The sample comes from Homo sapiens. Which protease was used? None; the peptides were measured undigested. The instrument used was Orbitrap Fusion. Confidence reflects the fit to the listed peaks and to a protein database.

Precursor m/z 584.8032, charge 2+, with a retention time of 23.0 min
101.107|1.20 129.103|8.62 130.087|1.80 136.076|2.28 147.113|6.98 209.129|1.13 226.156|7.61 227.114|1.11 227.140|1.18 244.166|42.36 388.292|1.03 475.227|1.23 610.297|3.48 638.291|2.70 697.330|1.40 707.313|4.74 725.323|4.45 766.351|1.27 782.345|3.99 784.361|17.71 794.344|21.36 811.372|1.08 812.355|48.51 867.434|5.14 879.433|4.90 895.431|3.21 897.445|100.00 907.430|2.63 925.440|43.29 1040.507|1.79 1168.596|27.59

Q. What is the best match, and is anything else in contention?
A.
#1 SRGSSYSSIPK 99%

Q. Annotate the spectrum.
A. 147.113 -> y1, 244.166 -> y2, 475.227 -> b5, 638.291 -> b6, 725.323 -> b7, 812.355 -> b8, 925.440 -> b9, 129.103 -> y1-H2O, 130.087 -> y1-NH3, 226.156 -> y2-H2O, 227.140 -> y2-NH3, 227.114 -> b2-NH3, 707.313 -> b7-H2O, 794.344 -> b8-H2O, 907.430 -> b9-H2O, 610.297 -> a6, 697.330 -> a7, 784.361 -> a8, 897.445 -> a9, 1168.596 -> parent, 101.107 -> imm K, 136.076 -> imm Y

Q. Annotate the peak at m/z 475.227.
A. The signal at m/z 475.227 is annotated b5: the first 5 residues (SRGSS), charge 1+.

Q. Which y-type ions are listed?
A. y1 and y2.

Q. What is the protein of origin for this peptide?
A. Filamin-C (FLNC, Q14315), residues 2620 to 2630.